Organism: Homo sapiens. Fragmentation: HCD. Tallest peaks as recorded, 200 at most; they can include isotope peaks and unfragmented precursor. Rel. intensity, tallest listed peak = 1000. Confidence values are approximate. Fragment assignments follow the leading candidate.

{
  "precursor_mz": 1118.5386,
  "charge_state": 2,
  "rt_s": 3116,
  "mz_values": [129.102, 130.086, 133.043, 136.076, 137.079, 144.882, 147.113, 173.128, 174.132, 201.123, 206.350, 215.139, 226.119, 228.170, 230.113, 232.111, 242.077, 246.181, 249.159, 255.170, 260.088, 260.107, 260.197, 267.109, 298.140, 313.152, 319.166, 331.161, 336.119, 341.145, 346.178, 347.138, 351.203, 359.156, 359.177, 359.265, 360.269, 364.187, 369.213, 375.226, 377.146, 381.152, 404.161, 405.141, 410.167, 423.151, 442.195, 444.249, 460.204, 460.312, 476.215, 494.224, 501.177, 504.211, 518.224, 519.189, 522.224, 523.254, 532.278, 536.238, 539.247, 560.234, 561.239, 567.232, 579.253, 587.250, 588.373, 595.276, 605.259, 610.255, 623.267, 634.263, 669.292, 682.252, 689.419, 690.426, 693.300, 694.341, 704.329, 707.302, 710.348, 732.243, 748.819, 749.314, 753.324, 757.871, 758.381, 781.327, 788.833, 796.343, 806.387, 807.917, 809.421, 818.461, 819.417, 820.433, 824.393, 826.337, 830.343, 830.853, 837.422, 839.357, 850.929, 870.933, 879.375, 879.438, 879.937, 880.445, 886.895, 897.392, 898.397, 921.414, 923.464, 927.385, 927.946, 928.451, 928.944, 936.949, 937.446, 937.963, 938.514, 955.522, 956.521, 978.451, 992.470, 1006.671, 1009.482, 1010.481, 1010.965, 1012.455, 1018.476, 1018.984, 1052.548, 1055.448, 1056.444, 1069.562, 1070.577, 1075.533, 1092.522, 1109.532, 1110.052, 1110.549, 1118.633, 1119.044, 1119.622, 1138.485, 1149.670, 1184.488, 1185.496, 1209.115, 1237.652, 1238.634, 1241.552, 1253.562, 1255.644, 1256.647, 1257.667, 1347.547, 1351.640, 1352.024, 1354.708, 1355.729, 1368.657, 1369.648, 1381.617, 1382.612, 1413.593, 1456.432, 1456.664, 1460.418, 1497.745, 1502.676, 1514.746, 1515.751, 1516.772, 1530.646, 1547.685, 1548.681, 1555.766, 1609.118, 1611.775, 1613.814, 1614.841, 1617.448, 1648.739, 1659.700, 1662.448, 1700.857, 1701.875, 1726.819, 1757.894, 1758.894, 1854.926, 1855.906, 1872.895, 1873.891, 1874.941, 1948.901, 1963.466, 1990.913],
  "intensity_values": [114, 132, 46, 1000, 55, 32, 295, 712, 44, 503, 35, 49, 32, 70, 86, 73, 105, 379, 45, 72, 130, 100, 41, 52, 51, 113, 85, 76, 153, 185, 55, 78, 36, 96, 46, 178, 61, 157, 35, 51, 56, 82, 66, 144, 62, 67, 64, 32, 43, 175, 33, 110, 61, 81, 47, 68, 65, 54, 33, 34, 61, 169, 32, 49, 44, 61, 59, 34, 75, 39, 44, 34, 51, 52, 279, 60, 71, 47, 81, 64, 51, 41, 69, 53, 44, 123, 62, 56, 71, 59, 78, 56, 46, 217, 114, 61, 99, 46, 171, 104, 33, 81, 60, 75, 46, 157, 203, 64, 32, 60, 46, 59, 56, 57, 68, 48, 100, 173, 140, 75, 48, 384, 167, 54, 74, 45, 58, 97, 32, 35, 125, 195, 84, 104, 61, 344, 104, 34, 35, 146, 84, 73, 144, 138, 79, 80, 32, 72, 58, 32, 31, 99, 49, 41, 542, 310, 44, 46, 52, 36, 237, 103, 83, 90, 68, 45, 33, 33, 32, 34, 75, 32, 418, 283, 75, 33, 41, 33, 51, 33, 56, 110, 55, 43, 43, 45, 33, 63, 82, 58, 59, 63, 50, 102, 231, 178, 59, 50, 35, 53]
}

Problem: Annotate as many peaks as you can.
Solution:
136.076,imm. Y
173.128,a2
1255.644,y10
201.123,b2
1514.746,y12
955.522,y8
246.181,y2
1069.562,y9
1256.647,y10 iso1
147.113,y1
1515.751,y12 iso1
689.419,y6
1354.708,y11
1872.895,y16
818.461,y7
879.937,y15++ iso1
1018.984,y17++ iso1
341.145,internal-ETQ-H2O
1873.891,y16 iso1
359.265,y3
460.312,y4
936.949,y16++
956.521,y8 iso1
879.438,y15++
364.187,b3
336.119,internal-YN[Deamidated]G
1109.532,precursor-H2O++
937.446,y16++ iso1
130.086,y1-NH3
260.088,internal-N[Deamidated]GS
1018.476,y17++
757.871,y12++
129.102,y1-H2O
313.152,internal-TQT-H2O
1613.814,y13
242.077,internal-N[Deamidated]GS-H2O
260.107,internal-VC[Carbamidomethyl]
359.156,internal-ETQ
230.113,internal-TQ
1052.548,y9-NH3
381.152,internal-NHE
1701.875,y14 iso1
704.329,b7-H2O
347.138,internal-SVC[Carbamidomethyl]
331.161,internal-TQT
605.259,b6-H2O
870.933,y15-NH3++
232.111,internal-VC[Carbamidomethyl]-CO
228.170,y2-H2O
927.946,y16-H2O++
423.151,internal-YN[Deamidated]GS
404.161,internal-GSVC[Carbamidomethyl]
880.445,y15++ iso2
1700.857,y14
360.269,y3 iso1
690.426,y6 iso1
850.929,y14++
588.373,y5
1009.482,y17-H2O++
346.178,b3-H2O
137.079,imm. Y iso1
1990.913,b17
267.109,internal-HE
215.139,internal-TL
567.232,internal-WNHE
928.451,y16-H2O++ iso1
518.224,b5-H2O
359.177,internal-VC[Carbamidomethyl]V
133.043,imm. C(cam)
623.267,b6
174.132,a2 iso1
460.204,internal-ETQT
595.276,a6
536.238,b5
1530.646,b13-NH3

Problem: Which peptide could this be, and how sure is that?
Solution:
- SLYN[Deamidated]GSVC[Carbamidomethyl]VWNHETQTLVK: 99%